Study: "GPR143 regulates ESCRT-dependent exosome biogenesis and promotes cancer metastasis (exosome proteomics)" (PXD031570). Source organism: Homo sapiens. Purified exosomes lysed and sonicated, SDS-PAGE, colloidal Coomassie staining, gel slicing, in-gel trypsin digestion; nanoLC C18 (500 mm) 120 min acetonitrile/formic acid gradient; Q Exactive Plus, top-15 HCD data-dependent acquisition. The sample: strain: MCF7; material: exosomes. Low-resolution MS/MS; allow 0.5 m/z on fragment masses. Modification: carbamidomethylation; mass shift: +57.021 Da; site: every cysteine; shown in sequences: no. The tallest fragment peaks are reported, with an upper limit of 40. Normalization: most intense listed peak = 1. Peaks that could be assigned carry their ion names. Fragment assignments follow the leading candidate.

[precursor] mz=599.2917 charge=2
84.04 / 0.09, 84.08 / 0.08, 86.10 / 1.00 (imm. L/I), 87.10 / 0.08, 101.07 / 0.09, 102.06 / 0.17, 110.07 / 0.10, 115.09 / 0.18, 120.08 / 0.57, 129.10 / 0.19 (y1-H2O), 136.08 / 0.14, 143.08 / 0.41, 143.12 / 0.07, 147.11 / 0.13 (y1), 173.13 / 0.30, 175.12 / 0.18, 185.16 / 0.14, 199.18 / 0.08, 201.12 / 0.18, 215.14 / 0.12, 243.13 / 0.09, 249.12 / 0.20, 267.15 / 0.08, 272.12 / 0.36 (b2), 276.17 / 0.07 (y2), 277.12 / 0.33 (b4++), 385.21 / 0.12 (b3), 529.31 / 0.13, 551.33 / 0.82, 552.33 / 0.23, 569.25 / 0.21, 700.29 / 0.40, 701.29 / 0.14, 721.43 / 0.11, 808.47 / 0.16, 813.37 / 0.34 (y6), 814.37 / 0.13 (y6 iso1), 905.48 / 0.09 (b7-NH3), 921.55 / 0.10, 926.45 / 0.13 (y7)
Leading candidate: [+42.0106]-TKLS[+79.9663]EQIEK, probability 0.70
Neutral mass: 1196.569 Da